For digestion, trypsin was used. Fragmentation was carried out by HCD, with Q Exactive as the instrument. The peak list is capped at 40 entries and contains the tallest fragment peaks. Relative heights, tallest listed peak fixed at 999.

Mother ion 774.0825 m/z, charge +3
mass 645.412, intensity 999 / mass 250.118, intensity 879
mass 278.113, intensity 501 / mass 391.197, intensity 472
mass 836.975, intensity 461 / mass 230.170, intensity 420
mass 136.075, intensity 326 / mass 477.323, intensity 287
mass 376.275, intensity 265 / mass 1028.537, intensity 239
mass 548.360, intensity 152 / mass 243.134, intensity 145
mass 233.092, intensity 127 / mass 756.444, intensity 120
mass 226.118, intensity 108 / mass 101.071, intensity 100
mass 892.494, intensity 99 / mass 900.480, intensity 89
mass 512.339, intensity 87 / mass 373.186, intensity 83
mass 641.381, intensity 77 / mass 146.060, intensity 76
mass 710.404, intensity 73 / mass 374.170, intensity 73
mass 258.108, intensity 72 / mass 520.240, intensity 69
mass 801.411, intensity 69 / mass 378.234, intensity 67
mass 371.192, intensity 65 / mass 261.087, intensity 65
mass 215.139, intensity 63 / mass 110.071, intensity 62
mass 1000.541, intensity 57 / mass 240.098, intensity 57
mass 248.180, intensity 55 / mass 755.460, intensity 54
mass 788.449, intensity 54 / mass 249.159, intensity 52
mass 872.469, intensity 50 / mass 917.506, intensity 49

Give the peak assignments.
Q immonium = 101.071 | Y immonium = 136.075 | LE-CO internal = 215.139 | QP internal = 226.118 | whole tag = 230.170 | EQ-H2O internal = 240.098 | LE internal = 243.134 | a2+ = 250.118 | EQ internal = 258.108 | b2-NH3+ = 261.087 | b2+ = 278.113 | LEQ internal = 371.192 | b3-H2O+ = 373.186 | b3-NH3+ = 374.170 | y1+ = 376.275 | y5-H2O++ = 378.234 | b3+ = 391.197 | y2+ = 477.323 | PGK[+229.1629] internal = 512.339 | b4+ = 520.240 | y3+ = 548.360 | PGK[+229.1629]E internal = 641.381 | y4+ = 645.412 | y5-H2O+ = 755.460 | y5-NH3+ = 756.444 | y10++ = 788.449 | PGK[+229.1629]EC[+57.0215] internal = 801.411 | y11++ = 836.975 | y12-NH3++ = 892.494 | PGK[+229.1629]EC[+57.0215]V internal = 900.480

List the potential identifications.
NYLEQPGK[+229.1629]EC[+57.0215]VQPATK[+229.1629] [0.99]

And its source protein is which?
Sarcoplasmic/endoplasmic reticulum calcium ATPase 2 (Atp2a2, O55143), residues 989 to 1004.

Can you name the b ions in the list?
b2, b3 and b4.

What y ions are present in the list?
y1, y2, y3, y4, y10 and y11.